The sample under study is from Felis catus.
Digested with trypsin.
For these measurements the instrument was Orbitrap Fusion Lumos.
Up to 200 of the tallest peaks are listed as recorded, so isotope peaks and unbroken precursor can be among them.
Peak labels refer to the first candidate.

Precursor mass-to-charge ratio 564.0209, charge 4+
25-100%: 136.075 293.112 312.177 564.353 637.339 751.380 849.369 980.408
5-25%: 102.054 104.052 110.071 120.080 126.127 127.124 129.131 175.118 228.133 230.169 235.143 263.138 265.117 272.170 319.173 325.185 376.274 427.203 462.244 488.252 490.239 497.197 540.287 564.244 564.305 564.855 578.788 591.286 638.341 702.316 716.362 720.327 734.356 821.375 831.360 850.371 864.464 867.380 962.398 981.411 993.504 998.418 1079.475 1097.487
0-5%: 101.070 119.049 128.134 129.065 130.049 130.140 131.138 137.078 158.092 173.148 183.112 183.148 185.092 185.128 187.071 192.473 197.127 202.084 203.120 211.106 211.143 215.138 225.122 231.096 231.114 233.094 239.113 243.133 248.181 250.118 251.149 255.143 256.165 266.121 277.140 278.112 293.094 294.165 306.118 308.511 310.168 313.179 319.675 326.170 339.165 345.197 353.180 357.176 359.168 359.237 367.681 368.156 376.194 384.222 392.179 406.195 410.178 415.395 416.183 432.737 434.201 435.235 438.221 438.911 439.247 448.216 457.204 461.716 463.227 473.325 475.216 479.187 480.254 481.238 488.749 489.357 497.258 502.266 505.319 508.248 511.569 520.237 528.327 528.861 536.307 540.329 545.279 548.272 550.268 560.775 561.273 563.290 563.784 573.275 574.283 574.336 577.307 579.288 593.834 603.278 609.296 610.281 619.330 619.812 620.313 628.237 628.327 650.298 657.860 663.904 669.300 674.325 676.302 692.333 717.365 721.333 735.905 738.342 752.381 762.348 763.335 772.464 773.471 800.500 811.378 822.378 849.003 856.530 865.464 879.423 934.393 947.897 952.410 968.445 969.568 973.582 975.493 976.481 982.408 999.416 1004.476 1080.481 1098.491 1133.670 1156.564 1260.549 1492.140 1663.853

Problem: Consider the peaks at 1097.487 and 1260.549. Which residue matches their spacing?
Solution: Observed difference: 163.062. Matching residue: tyrosine (Y). Residue mass: 163.063.

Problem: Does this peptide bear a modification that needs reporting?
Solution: None to report.

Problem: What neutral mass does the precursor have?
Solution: First m/z − 1.00728, then × 4: 2252.054 Da.

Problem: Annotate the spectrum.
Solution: 101.070 = int. GA-CO; 102.054 = a1; 104.052 = imm. M; 110.071 = imm. H; 126.127 = reporter ion; 127.124 = reporter ion; 128.134 = reporter ion; 129.065 = int. GA; 129.131 = reporter ion; 130.140 = reporter ion; 131.138 = reporter ion; 136.075 = imm. Y; 137.078 = imm. Y 13C; 158.092 = y1-NH3; 175.118 = y1; 183.148 = int. PL-CO; 185.128 = int. AI; 187.071 = b2; 203.120 = int. MV-CO; 211.143 = int. PL; 215.138 = int. EL-CO; 225.122 = int. EL-H2O; 228.133 = int. LN; 231.096 = int. TE; 231.114 = int. MV; 235.143 = int. VY-CO; 239.113 = int. HT; 243.133 = int. EL; 251.149 = int. IH; 263.138 = int. VY; 265.117 = int. YE-CO; 266.121 = int. YE-CO 13C; 293.112 = int. YE; 294.165 = y2-H2O; 310.168 = y5-H2O^2+; 312.177 = y2; 313.179 = y2 13C; 319.173 = y5^2+; 319.675 = y5^2+ 13C; 325.185 = int. LNP; 326.170 = int. PLD; 339.165 = int. ELN-H2O; 353.180 = b4-H2O; 357.176 = int. ELN; 367.681 = y6-NH3^2+; 368.156 = int. HTE; 376.194 = y6^2+; 392.179 = int. VYE; 406.195 = int. YEL; 410.178 = y3-NH3; 427.203 = y3; 432.737 = y7^2+; 463.227 = int. PLDH; 480.254 = a5; 481.238 = int. IHTE; 488.252 = y8-H2O^2+; 488.749 = y8-H2O^2+ 13C; 490.239 = b5-H2O; 497.197 = int. HTEE; 497.258 = y8^2+; 508.248 = b5; 520.237 = int. YELN; 540.287 = y4; 578.788 = y9^2+; 579.288 = y9^2+ 13C; 591.286 = b6-H2O; 609.296 = b6; 619.330 = y5-H2O; 619.812 = y10-NH3^2+; 620.313 = y5-NH3; 628.327 = y10^2+; 637.339 = y5; 638.341 = y5 13C; 720.327 = b7-H2O; 721.333 = b7-H2O 13C; 734.356 = y6-NH3; 738.342 = b7; 751.380 = y6; 752.381 = y6 13C; 849.369 = b8-H2O; 850.371 = b8-H2O 13C; 864.464 = y7; 865.464 = y7 13C; 867.380 = b8; 975.493 = y8-H2O; 976.481 = y8-NH3; 980.408 = b9-H2O; 981.411 = b9-H2O 13C; 982.408 = b9-H2O 13C2; 993.504 = y8; 998.418 = b9; 999.416 = b9 13C; 1079.475 = b10-H2O; 1080.481 = b10-H2O 13C; 1097.487 = b10; 1098.491 = b10 13C; 1156.564 = y9; 1260.549 = b11

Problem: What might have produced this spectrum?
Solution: {"EGAIHTEEMVYELNPLDHR": "99%"}

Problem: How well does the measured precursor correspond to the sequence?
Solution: Using the theoretical m/z of 564.0206, one obtains an error of +0.6 ppm.